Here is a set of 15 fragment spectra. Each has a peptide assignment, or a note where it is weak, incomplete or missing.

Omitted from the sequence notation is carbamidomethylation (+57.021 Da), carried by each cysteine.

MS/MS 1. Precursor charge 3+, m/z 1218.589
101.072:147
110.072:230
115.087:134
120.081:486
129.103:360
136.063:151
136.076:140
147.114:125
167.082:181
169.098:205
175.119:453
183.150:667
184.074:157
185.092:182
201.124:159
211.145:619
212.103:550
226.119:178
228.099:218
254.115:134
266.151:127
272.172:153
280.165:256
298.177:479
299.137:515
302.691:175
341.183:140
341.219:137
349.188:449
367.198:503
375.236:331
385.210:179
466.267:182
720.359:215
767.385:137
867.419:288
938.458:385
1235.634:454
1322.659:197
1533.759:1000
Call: SAS[+79.9663]LTTMLDVHSNSIPLSSVPNSPSIAFTEDLSR
Conf.: speculative
Could also be: S[+79.9663]ASLTTMLDVHSNSIPLSSVPNSPSIAFTEDLSR - speculative; SASLTT[+79.9663]MLDVHSNSIPLSSVPNSPSIAFTEDLSR - speculative; SASLTTMLDVHSNS[+79.9663]IPLSSVPNSPSIAFTEDLSR - speculative
The doubt is over which residue is modified.
Peak annotations for the first candidate: 175.119 (y1), 375.236 (y3), 720.359 (y6), 867.419 (y7), 938.458 (y8), 1235.634 (y11), 1322.659 (y12), 1533.759 (y14), 767.385 (y14++), 228.099 (b3-H3PO4), 341.183 (b4-H3PO4), 280.165 (int. SIP-H2O), 298.177 (int. SIP), 299.137 (int. PNS), 385.210 (int. PLSS), 110.072 (imm(H)), 120.081 (imm(F))

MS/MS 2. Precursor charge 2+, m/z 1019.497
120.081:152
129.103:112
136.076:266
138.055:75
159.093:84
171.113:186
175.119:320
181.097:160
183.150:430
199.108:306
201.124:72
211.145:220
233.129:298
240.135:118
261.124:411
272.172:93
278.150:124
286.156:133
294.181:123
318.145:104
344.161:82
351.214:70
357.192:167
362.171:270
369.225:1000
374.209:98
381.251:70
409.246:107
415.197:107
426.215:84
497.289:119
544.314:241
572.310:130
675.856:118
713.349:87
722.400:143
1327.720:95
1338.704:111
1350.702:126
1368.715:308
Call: YPTPIPTSSTGILSSS[+79.9663]PPR
Conf.: tentative
Could also be: YPTPIPTSSTGILS[+79.9663]SSPPR - speculative; YPTPIPTSSTGILSS[+79.9663]SPPR - speculative
The doubt is over which residue is modified.
Peak annotations for the first candidate: 175.119 (y1), 272.172 (y2), 369.225 (y3), 261.124 (b2), 362.171 (b3), 572.310 (b5), 351.214 (y3-H2O), 1368.715 (y14-H3PO4), 344.161 (b3-H2O), 233.129 (a2), 544.314 (a5), 171.113 (int. GI), 181.097 (int. PT-H2O), 183.150 (int. PI-CO), 199.108 (int. PT), 201.124 (int. LS), 211.145 (int. PI), 409.246 (int. PTPI), 136.076 (imm(Y))

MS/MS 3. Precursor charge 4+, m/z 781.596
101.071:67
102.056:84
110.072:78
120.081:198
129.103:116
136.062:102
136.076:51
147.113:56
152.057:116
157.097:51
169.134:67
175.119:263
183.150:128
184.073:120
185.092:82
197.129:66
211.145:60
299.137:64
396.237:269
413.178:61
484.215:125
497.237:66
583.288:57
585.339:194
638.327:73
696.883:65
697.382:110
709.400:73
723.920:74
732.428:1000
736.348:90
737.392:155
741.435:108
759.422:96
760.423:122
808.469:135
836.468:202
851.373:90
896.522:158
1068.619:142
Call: VPSRVPSSVGEEGDHT[+79.9663]MINEADGSESQTK
Conf.: speculative
Could also be: VPSRVPS[+79.9663]SVGEEGDHTMINEADGSESQTK - speculative; VPSRVPSS[+79.9663]VGEEGDHTMINEADGSESQTK - speculative; VPS[+79.9663]RVPSSVGEEGDHTMINEADGSESQTK - speculative
The doubt is over which residue is modified.
Peak annotations for the first candidate: 147.113 (y1), 736.348 (y7), 851.373 (y8), 197.129 (b2), 129.103 (y1-H2O), 169.134 (a2), 101.071 (imm(Q)), 102.056 (imm(E)), 110.072 (imm(H))

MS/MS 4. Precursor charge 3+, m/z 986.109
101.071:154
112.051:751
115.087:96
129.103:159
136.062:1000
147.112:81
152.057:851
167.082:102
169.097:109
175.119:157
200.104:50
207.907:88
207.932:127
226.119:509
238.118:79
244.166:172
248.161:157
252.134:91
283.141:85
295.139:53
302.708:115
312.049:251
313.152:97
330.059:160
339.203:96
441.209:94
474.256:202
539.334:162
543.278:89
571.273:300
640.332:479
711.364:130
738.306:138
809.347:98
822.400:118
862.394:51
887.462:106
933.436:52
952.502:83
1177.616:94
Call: TGGPQTTSPAAQSTASAS[+79.9663]PQIQAPS[+79.9663]PETK
Conf.: tentative
Could also be: TGGPQTTS[+79.9663]PAAQSTASASPQIQAPS[+79.9663]PETK - speculative; TGGPQTTSPAAQSTAS[+79.9663]ASPQIQAPS[+79.9663]PETK - speculative
The doubt is over which residue is modified.
Peak annotations for the first candidate: 147.112 (y1), 248.161 (y2), 474.256 (y4), 738.306 (y6), 809.347 (y7), 313.152 (b4), 441.209 (b5), 129.103 (y1-H2O), 543.278 (y5-H3PO4), 640.332 (y6-H3PO4), 711.364 (y7-H3PO4), 952.502 (y9-H3PO4), 1177.616 (y11-H3PO4), 295.139 (b4-H2O), 283.141 (int. GPQ), 339.203 (int. PQI), 101.071 (imm(Q))

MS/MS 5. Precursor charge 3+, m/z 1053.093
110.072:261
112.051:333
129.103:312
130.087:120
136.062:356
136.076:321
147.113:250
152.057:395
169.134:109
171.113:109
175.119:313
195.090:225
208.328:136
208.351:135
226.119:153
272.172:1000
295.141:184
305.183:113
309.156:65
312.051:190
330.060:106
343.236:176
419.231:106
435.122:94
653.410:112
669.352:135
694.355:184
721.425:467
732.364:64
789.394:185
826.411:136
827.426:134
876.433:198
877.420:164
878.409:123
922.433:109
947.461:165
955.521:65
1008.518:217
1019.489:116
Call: M[+15.9949]GDDMEVDNAPLS[+79.9663]PQQEDAAASGGANANSAK
Conf.: tentative
Could also be: MGDDM[+15.9949]EVDNAPLS[+79.9663]PQQEDAAASGGANANSAK - speculative
The doubt is over which residue is modified.
Source protein: Y14 protein (NCU03226, Q7SGU3)
Position in protein: 1-31
Peak annotations for the first candidate: 147.113 (y1), 305.183 (y3), 419.231 (y4), 732.364 (y8), 789.394 (y9), 876.433 (y10), 947.461 (y11), 435.122 (b4), 129.103 (y1-H2O), 130.087 (y1-NH3), 878.409 (y19-H3PO4++)

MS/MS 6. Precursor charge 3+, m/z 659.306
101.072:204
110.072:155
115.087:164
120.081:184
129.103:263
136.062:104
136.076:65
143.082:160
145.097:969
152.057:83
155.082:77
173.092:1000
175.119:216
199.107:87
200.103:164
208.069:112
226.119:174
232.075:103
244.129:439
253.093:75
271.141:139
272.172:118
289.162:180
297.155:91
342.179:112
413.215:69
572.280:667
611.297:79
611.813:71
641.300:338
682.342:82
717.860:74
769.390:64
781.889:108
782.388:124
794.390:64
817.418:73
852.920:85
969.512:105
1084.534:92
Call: TAAAGAAAAHDS[+79.9663]LKSPGENR picked at isotope +1
Conf.: good
Mods: phosphorylation on S12
Order taken from the database: T1-A2, A4-S15, P16-E18
Peak annotations: 175.119 (y1), 289.162 (y2), 572.280 (y5), 173.092 (b2), 244.129 (b3), 641.300 (y6-H2O), 769.390 (y7-H2O), 969.512 (y9-H3PO4), 1084.534 (y10-H3PO4), 611.297 (y11-H3PO4++), 682.342 (y13-H3PO4++), 717.860 (y14-H3PO4++), 781.889 (y16-H3PO4++), 852.920 (y18-H3PO4++), 155.082 (b2-H2O), 226.119 (b3-H2O), 297.155 (b4-H2O), 145.097 (a2), 115.087 (int. AA-CO), 143.082 (int. AA), 200.103 (int. AAG), 253.093 (int. HD), 271.141 (int. AAAG), 110.072 (imm(H)), 782.388 (y16-H3PO4++ isotope)

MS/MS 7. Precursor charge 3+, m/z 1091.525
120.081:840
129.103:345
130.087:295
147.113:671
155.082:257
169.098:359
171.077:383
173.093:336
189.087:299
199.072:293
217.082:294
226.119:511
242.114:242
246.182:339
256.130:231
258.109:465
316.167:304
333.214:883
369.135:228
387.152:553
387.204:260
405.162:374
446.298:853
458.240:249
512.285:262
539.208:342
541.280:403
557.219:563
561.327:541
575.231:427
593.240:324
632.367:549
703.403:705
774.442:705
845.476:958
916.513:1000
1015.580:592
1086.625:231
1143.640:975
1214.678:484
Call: STSESTPTPTT[+79.9663]PAFAATATSAAGAVAAAAADLSVK
Conf.: speculative
Could also be: STSESTPT[+79.9663]PTTPAFAATATSAAGAVAAAAADLSVK - speculative; STSESTPTPT[+79.9663]TPAFAATATSAAGAVAAAAADLSVK - speculative; STSESTPTPTTPAFAATAT[+79.9663]SAAGAVAAAAADLSVK - speculative
The doubt is over which residue is modified.
Source protein: Glucose-6-phosphate 1-epimerase (NCU02786, V5IRA9)
Position in protein: 117-151
Peak annotations for the first candidate: 147.113 (y1), 246.182 (y2), 333.214 (y3), 446.298 (y4), 561.327 (y5), 632.367 (y6), 703.403 (y7), 774.442 (y8), 845.476 (y9), 916.513 (y10), 1015.580 (y11), 1086.625 (y12), 1143.640 (y13), 1214.678 (y14), 189.087 (b2), 405.162 (b4), 593.240 (b6), 129.103 (y1-H2O), 130.087 (y1-NH3), 171.077 (b2-H2O), 258.109 (b3-H2O), 387.152 (b4-H2O), 575.231 (b6-H2O), 155.082 (int. AT-H2O), 169.098 (int. PA), 173.093 (int. AT), 199.072 (int. SE-H2O), 217.082 (int. SE), 316.167 (int. PAF), 387.204 (int. PAFA), 458.240 (int. PAFAA), 120.081 (imm(F))

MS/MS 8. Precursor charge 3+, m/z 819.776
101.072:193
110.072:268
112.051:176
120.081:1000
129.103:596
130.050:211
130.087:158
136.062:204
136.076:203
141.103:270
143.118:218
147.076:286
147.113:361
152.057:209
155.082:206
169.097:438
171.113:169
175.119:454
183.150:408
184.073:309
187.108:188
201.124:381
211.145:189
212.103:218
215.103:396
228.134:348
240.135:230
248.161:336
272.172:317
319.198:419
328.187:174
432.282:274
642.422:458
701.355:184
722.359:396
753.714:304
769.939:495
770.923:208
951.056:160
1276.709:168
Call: VDINPAALSRPSVNIST[+79.9663]PILATK
Conf.: tentative
Could also be: VDINPAALSRPSVNIS[+79.9663]TPILATK - speculative; VDINPAALSRPS[+79.9663]VNISTPILATK - speculative
The doubt is over which residue is modified.
Source protein: Transcriptional co-activator (NCU04320, Q7S7L0)
Position in protein: 2-24
Peak annotations for the first candidate: 147.113 (y1), 248.161 (y2), 319.198 (y3), 432.282 (y4), 642.422 (y6), 215.103 (b2), 328.187 (b3), 129.103 (y1-H2O), 130.087 (y1-NH3), 187.108 (a2), 240.135 (int. PAA)

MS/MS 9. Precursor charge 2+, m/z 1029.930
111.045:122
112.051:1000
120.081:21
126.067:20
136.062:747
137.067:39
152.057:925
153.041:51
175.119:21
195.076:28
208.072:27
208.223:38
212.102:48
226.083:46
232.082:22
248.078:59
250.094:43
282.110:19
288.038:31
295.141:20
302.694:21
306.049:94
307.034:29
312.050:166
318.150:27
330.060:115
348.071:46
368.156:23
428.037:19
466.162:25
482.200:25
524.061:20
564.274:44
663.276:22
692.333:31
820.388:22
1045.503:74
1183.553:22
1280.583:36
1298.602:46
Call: NPSSNYPSS[+79.9663]PQQQGGTSSR
Conf.: fair
Could also be: NPSSNYPS[+79.9663]SPQQQGGTSSR - speculative
The doubt is over which residue is modified.
Source protein: non-specific serine/threonine protein kinase (vel, Q7RYQ4)
Position in protein: 306-324
Peak annotations for the first candidate: 175.119 (y1), 564.274 (y6), 692.333 (y7), 820.388 (y8), 1045.503 (y10), 212.102 (b2), 663.276 (b6), 1298.602 (y13-H3PO4), 195.076 (b2-NH3), 282.110 (b3-NH3), 368.156 (b4-H2O), 482.200 (b5-H2O)

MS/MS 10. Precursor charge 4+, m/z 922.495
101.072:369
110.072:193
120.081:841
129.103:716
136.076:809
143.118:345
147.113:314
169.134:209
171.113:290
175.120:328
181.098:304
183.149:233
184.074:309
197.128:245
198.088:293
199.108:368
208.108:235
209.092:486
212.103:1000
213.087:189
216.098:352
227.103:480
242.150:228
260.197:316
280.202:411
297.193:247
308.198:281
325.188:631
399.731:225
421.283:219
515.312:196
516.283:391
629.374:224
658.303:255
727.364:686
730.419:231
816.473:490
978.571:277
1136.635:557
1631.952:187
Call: QPPPLITSLQSAGLETPNLPVSVLPAKLPS[+79.9663]EGDLK
Conf.: tentative
Peak annotations: 147.113 (y1), 260.197 (y2), 129.103 (y1-H2O), 727.364 (y7-H3PO4), 1136.635 (y11-H3PO4), 1631.952 (y16-H3PO4), 978.571 (y19-H3PO4++), 208.108 (b2-H2O), 209.092 (b2-NH3), 516.283 (b5-NH3), 629.374 (b6-NH3), 730.419 (b7-NH3), 816.473 (b8-H2O), 101.072 (a1), 198.088 (int. SAG-H2O), 216.098 (int. SAG), 242.150 (int. AGL), 297.193 (int. PAK), 308.198 (int. PPL), 325.188 (int. PNL), 421.283 (int. PPLI)

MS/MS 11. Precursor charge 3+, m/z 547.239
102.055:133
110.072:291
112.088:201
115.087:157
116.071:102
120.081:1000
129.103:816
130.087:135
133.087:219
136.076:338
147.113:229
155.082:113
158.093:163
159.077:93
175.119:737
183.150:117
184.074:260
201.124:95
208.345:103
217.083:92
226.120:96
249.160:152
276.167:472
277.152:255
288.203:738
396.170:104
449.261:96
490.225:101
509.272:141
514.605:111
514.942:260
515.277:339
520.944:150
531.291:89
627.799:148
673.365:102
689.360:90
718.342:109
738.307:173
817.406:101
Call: KSSVSS[+79.9663]FVSEMDTR
Conf.: speculative
Could also be: KSSVS[+79.9663]SFVSEMDTR - speculative; KSS[+79.9663]VSSFVSEMDTR - speculative; KS[+79.9663]SVSSFVSEMDTR - speculative
The doubt is over which residue is modified.
Peak annotations for the first candidate: 175.119 (y1), 276.167 (y2), 738.307 (y6), 158.093 (y1-NH3), 102.055 (imm(E)), 112.088 (imm(R-NH3)), 120.081 (imm(F))

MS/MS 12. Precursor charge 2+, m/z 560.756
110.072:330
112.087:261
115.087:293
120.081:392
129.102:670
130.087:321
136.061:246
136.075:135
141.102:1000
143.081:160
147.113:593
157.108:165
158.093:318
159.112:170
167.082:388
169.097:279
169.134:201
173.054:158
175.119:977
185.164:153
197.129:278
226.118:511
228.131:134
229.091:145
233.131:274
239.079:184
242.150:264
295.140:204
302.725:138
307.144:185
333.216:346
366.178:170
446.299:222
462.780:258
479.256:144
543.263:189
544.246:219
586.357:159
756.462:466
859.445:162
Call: S[+79.9663]VGS[+79.9663]AILSVK
Conf.: firm
Mods: phosphorylation on S1 and phosphorylation on S4
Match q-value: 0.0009
Source protein: Uncharacterized protein (NCU04661, Q7S3B3)
Position in protein: 895-904
Order taken from the database: S1-I6, S8-V9
Peak annotations: 147.113 (y1), 333.216 (y3), 446.299 (y4), 129.102 (y1-H2O), 130.087 (y1-NH3), 756.462 (y8-H3PO4), 169.097 (b2-H3PO4), 226.118 (b3-H3PO4), 239.079 (a2)

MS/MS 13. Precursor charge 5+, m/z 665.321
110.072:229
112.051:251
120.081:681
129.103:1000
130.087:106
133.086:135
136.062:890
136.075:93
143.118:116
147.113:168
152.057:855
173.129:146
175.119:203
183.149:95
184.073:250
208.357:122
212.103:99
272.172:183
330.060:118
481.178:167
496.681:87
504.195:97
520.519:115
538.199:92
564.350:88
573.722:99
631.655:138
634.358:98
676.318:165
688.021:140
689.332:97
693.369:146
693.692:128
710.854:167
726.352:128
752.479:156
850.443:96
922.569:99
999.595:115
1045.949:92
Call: DHHNPM[+15.9949]EDTAPIKFDDPNLVVAPLS[+79.9663]PTKK
Conf.: tentative
Could also be: DHHNPM[+15.9949]EDTAPIKFDDPNLVVAPLSPT[+79.9663]KK - speculative
The doubt is over which residue is modified.
Peak annotations for the first candidate: 147.113 (y1), 850.443 (y7), 504.195 (b4), 496.681 (b8++), 1045.949 (b18++), 129.103 (y1-H2O), 130.087 (y1-NH3), 922.569 (y9-H3PO4), 538.199 (b9-H2O++), 573.722 (b10-H2O++), 110.072 (imm(H)), 120.081 (imm(F))

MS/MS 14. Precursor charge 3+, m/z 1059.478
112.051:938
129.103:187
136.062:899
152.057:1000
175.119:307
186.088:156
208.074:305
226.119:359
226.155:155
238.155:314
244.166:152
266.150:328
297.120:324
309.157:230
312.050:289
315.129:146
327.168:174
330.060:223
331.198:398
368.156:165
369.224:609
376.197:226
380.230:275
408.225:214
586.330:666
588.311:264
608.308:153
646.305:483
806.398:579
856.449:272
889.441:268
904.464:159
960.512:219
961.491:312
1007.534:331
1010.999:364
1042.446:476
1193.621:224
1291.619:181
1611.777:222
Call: SNTNGSSNGAAPANGTPQTSAPPSGVST[+79.9663]PIGSGR
Conf.: speculative
Could also be: SNTNGSSNGAAPANGTPQTSAPPSGVS[+79.9663]TPIGSGR - speculative; SNTNGSSNGAAPANGTPQTSAPPS[+79.9663]GVSTPIGSGR - speculative
The doubt is over which residue is modified.
Peak annotations for the first candidate: 175.119 (y1), 376.197 (y4), 586.330 (y6), 646.305 (y13++), 1193.621 (y13-H3PO4), 1010.999 (y22-H3PO4++)

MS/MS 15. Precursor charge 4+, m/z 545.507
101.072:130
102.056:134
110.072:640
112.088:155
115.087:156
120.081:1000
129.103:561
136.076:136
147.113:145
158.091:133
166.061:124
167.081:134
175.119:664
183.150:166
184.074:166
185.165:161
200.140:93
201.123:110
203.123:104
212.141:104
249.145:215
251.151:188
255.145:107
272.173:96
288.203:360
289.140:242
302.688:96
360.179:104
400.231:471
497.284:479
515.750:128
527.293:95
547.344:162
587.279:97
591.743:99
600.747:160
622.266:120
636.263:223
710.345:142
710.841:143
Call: YRS[+79.9663]PTFSHSGAPLSNPPAGR
Conf.: tentative
Could also be: YRSPTFS[+79.9663]HSGAPLSNPPAGR - speculative; YRSPTFSHS[+79.9663]GAPLSNPPAGR - speculative; YRSPT[+79.9663]FSHSGAPLSNPPAGR - speculative
The doubt is over which residue is modified.
Source protein: Uncharacterized protein (NCU01818, Q7RWC3)
Position in protein: 316-335
Peak annotations for the first candidate: 175.119 (y1), 400.231 (y4), 497.284 (y5), 249.145 (y5++), 600.747 (b10++), 636.263 (b11++), 158.091 (y1-NH3), 591.743 (b10-H2O++), 587.279 (b11-H3PO4++), 201.123 (int. LS), 110.072 (imm(H)), 112.088 (imm(R-NH3)), 120.081 (imm(F)), 136.076 (imm(Y))

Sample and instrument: The sample material stems from Neurospora crassa. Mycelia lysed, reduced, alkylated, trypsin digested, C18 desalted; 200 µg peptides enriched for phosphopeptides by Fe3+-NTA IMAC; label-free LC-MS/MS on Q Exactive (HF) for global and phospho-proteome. Enzyme: trypsin.